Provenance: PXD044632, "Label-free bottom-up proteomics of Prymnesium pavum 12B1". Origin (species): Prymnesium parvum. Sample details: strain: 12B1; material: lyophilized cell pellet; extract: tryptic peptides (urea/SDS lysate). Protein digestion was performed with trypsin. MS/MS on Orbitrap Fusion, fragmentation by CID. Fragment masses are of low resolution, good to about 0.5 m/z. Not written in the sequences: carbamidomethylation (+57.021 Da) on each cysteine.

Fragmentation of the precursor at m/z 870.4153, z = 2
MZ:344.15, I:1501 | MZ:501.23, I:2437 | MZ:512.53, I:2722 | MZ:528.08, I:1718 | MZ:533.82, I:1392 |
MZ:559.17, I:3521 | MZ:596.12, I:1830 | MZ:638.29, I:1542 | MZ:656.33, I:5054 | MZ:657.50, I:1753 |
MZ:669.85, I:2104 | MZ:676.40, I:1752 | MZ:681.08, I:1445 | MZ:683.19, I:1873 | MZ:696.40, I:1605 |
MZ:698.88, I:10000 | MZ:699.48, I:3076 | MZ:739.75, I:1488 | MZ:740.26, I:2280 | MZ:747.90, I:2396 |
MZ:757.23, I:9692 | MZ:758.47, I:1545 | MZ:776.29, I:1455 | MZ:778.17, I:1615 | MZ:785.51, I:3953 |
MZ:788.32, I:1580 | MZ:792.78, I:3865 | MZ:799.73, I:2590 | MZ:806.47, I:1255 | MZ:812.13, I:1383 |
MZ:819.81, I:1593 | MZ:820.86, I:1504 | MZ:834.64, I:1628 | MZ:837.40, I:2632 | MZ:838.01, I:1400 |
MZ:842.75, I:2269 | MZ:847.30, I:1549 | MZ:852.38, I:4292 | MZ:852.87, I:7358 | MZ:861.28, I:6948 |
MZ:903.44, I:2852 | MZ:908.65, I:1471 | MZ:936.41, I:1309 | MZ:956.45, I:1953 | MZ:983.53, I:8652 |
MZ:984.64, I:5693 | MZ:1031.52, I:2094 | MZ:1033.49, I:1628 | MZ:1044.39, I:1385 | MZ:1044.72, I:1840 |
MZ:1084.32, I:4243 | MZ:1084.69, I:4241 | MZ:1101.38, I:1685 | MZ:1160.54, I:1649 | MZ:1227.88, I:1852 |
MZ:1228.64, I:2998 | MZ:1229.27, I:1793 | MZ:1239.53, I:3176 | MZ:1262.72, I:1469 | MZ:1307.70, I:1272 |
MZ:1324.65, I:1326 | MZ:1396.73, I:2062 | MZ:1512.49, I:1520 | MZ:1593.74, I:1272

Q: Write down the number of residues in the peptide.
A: Residue count: 16.

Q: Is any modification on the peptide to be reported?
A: No, none to report.

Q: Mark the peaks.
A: 559.17 is y5, 785.51 is y7, 983.53 is y9, 1084.32 is y10, 1396.73 is y13, 698.88 is y13++, 344.15 is b3, 528.08 is b5, 656.33 is b6, 757.23 is b7, 1593.74 is b15, 638.29 is b6-H2O, 740.26 is b7-NH3, 837.40 is b8-NH3, 861.28 is prec-H2O++, 657.50 is b6 isotope, 984.64 is y9 isotope

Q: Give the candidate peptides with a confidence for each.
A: VEDPSQTPTPELSPDK (very high, 99%)